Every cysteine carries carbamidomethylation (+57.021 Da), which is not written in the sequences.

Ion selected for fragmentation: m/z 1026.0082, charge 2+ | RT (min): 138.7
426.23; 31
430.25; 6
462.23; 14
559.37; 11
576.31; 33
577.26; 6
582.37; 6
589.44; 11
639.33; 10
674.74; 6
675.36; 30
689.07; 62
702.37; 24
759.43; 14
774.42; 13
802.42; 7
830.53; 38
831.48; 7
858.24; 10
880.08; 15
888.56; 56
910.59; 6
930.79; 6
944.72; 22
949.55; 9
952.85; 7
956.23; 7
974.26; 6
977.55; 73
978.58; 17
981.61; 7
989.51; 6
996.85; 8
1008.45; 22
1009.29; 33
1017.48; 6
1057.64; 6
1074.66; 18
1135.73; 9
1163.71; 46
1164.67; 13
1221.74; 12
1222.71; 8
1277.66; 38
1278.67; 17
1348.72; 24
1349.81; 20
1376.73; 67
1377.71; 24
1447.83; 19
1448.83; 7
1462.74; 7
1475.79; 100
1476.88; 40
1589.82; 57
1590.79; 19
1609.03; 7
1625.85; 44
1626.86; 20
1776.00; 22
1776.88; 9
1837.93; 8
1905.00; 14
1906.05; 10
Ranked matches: {"RPDYINAFWNVVNWEK": 0.99}
Calculated mass: 2050.0061 Da
Mass error: -2.1 ppm
Explained intensity: 73%
Backbone bonds with an ion: 10 of 15
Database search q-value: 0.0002
From protein: superoxide dismutase (sodA_2, A0A9P2YVB5)
Protein positions: 93-108
Taxon: Staphylococcus aureus
Stretches of unproven order: R1-N6
Fragment ions:
462.23 → y3+
559.37 → y4-NH3+
576.31 → y4+
577.26 → y4+ isotope
582.37 → b9++
639.33 → b10++
675.36 → y5+
689.07 → b11++
759.43 → b6+
774.42 → y6+
802.42 → a7+
830.53 → b7+
831.48 → b7+ isotope
888.56 → y7+
949.55 → a8+
977.55 → b8+
978.58 → b8+ isotope
1057.64 → y8-NH3+
1074.66 → y8+
1163.71 → b9+
1164.67 → b9+ isotope
1221.74 → y9+
1222.71 → y9+ isotope
1277.66 → b10+
1278.67 → b10+ isotope
1348.72 → a11+
1376.73 → b11+
1377.71 → b11+ isotope
1447.83 → a12+
1475.79 → b12+
1476.88 → b12+ isotope
1589.82 → b13+
1590.79 → b13+ isotope
1776.00 → b14+
1776.88 → b14+ isotope
1905.00 → b15+
1906.05 → b15+ isotope

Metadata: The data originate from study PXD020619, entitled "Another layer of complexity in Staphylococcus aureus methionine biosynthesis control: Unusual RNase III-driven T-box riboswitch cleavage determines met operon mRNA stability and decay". The sample was taken from Staphylococcus aureus subsp. aureus str. Newman. Digestion enzyme: trypsin. Acquired with CID fragmentation. Fragment masses are of low resolution, good to about 0.5 m/z.